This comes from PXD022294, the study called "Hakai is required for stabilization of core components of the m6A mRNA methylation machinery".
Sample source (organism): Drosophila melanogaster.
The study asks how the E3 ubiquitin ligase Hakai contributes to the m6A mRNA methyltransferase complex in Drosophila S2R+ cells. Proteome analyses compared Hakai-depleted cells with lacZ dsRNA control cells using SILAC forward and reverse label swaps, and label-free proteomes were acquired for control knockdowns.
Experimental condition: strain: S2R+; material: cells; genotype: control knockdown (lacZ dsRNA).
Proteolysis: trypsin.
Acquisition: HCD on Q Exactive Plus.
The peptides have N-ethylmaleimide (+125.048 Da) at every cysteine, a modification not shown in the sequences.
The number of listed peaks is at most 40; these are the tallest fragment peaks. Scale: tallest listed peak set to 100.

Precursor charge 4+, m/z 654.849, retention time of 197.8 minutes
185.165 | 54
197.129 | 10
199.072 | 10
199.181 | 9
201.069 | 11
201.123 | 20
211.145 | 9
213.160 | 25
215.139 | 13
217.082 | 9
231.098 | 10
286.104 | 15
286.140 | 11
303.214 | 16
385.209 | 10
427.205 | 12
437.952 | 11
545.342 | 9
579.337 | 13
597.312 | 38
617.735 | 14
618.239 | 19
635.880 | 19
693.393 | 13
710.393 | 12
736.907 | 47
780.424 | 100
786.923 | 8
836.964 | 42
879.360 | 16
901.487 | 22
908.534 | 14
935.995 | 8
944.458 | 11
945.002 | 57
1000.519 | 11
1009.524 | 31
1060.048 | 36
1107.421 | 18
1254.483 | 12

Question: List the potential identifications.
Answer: {"VLGDITESEISSDLVERLDLEKR": "high, 99%"}

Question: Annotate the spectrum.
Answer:
a(2): 185.165
internal IT-18: 197.129
internal ES-18: 199.072
internal IS: 201.123
b(2): 213.160
internal IT: 215.139
internal ES: 217.082
internal TE: 231.098
internal LGD: 286.140
y(2): 303.214
b(4): 385.209
y(4): 545.342
y(9)^2+: 579.337
y(10)^2+: 635.880
y(11)^2+: 693.393
y(12)^2+: 736.907
y(13)^2+: 780.424
y(14)^2+: 836.964
y(15)^2+: 901.487
y(16)-18^2+: 935.995
b(9): 944.458
y(16)^2+: 945.002
y(17)-18^2+: 1000.519
y(17)^2+: 1009.524
y(18)^2+: 1060.048

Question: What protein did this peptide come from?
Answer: Ubiquitin carboxyl-terminal hydrolase 7 (Usp7, Q9VYQ8), residues 554 to 576.